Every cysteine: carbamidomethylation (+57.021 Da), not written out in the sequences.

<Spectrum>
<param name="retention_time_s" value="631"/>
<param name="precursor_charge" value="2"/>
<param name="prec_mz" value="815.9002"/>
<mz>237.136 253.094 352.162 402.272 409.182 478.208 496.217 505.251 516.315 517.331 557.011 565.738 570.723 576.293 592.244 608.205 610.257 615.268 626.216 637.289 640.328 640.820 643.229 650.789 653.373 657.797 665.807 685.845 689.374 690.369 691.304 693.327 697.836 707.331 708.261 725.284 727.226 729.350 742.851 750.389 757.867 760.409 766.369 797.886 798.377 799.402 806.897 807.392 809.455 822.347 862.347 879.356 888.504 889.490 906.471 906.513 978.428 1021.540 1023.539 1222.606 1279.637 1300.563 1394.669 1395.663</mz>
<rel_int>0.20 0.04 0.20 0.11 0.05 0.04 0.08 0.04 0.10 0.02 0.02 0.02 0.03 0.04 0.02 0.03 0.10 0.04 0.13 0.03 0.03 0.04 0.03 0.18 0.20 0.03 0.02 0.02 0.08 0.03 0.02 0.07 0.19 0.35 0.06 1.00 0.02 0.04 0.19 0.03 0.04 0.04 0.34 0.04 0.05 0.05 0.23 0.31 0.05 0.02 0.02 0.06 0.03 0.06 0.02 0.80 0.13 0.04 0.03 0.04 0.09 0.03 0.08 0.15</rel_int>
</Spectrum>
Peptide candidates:
* VHDGSNDPGVHNALAK 99%
Modifications: none; Elemental formula: C68H107N23O24; Monoisotopic mass: 1629.7859 Da; Mass error: -0.1 ppm; Matched intensity: 85%; Backbone bonds with an ion: 15 of 15; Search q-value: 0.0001
Annotated peaks: 237.14 -> b2, 253.09 -> int. HD, 352.16 -> b3, 402.27 -> y4, 409.18 -> b4, 478.21 -> b5-H2O, 496.22 -> b5, 505.25 -> int. PGVHN, 516.32 -> y5, 576.29 -> int. PGVHNA, 592.24 -> b6-H2O, 610.26 -> b6, 615.27 -> b12++, 640.33 -> y13++, 650.79 -> b13++, 653.37 -> y6, 697.84 -> y14++, 707.33 -> b14++, 708.26 -> b7-NH3, 725.28 -> b7, 742.85 -> b15++, 757.87 -> y15-NH3++, 766.37 -> y15++, 806.90 -> parent-H2O++, 807.39 -> parent-NH3++, 809.46 -> y8, 822.35 -> b8, 862.35 -> b9-NH3, 879.36 -> b9, 889.49 -> y9-NH3, 906.51 -> y9, 978.43 -> b10, 1021.54 -> y10, 1222.61 -> y12, 1279.64 -> y13, 1300.56 -> b13, 1394.67 -> y14, 1395.66 -> b14-H2O

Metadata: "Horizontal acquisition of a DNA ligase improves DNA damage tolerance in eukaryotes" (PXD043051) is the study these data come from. The sample was obtained from Adineta vaga. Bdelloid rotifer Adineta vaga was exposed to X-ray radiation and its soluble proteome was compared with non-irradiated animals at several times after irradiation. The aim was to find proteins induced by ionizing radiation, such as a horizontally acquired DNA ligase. Recorded for this sample: material: whole animal soluble protein extract. Enzyme: trypsin. These spectra were measured on timsTOF Pro.